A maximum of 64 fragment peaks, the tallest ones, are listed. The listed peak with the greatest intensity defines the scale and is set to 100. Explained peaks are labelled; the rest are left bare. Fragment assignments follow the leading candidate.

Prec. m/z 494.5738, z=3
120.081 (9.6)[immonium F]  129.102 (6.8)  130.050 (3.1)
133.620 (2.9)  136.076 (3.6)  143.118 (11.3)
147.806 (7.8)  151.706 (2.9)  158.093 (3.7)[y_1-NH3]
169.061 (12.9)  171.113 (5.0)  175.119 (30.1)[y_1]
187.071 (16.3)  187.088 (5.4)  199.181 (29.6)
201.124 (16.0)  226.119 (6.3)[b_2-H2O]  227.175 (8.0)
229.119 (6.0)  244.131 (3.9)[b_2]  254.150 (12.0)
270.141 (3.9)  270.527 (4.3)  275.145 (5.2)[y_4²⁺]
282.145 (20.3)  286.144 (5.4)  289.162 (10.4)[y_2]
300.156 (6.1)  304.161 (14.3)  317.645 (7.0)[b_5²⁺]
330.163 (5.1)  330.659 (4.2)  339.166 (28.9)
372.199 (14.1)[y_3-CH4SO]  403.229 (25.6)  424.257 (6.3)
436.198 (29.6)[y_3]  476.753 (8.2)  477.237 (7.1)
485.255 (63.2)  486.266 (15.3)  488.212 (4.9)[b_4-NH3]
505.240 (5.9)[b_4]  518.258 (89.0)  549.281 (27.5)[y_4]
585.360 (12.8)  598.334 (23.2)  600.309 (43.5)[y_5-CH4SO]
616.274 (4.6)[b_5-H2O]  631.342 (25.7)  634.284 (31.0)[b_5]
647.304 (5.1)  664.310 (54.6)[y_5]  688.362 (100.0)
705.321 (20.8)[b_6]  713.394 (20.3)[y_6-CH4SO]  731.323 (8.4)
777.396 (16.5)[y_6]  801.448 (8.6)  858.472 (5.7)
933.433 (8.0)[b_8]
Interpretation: DKFNEALDIM(ox)NR - very strong, 99%
Mods: oxidation on M10
Mass error: +1.0 ppm
Share of listed intensity explained: 36%
Cleavages seen: 9 of 11
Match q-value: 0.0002
Source protein: Tuftelin-interacting protein 11 (TFIP11, Q9UBB9)
Position in protein: 702-713
Species: Homo sapiens
Precursor neutral mass: 1480.700 Da
Residues the ladder does not order: D1-K2, F3-N4
Likely co-fragmented peptide: EGLGLDVER, charge 2, m/z 494.26; its peaks: b_2 (187.071), b_3 (300.156), y_2 (304.161), y_3 (403.229), y_4 (518.258), y_5 (631.342), y_6 (688.362), y_7 (801.448), y_8 (858.472)

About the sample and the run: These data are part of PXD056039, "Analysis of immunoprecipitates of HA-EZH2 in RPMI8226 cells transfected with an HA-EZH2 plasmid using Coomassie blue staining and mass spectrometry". Taxonomy: Homo sapiens. Experimental condition: strain: RPMI8226; material: myeloma cell line immunoprecipitate; genotype: transfected with HA-EZH2 plasmid; treatment: anti-HA immunoprecipitation (bait HA-EZH2); extract: anti-HA immunoprecipitate, SDS-PAGE gel band, trypsin digest. Proteins were digested with trypsin. Fragmentation was carried out by HCD, with LTQ Orbitrap as the instrument.